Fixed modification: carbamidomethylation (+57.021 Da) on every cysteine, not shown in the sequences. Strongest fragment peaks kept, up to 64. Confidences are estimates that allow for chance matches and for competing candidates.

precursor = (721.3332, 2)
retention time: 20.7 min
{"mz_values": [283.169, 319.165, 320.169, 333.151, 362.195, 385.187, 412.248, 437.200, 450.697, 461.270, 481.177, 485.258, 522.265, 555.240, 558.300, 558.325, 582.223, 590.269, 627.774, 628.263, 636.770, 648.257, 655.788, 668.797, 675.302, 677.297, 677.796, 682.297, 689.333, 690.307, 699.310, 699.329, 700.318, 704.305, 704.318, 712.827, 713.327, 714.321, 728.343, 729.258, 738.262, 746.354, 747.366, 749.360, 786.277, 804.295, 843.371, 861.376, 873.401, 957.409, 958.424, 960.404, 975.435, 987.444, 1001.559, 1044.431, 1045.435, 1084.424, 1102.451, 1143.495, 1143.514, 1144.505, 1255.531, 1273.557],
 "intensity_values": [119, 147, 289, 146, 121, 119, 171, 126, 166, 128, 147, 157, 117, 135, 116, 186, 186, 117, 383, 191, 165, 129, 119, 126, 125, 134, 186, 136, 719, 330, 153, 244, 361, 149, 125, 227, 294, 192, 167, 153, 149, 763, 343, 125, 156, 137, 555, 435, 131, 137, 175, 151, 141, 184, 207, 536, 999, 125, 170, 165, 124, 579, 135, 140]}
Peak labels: 319.165: y3, 689.333: y6, 746.354: y7, 843.371: y8, 957.409: y9, 1044.431: y10, 1143.514: y11, 728.343: y7-H2O, 627.774: y12-NH3^2, 712.827: prec-NH3^2, 713.327: prec-NH3^2 13C
Best candidate: GIQVSNN[-17.0265]GPCLGSR
Reliability: 0.40
Competing matches: nothing close

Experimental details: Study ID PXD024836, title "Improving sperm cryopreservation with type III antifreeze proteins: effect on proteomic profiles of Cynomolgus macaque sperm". Experimental condition: organism: Macaca fascicularis; material: sperm. Digestion enzyme: trypsin. The spectra were recorded on timsTOF Pro.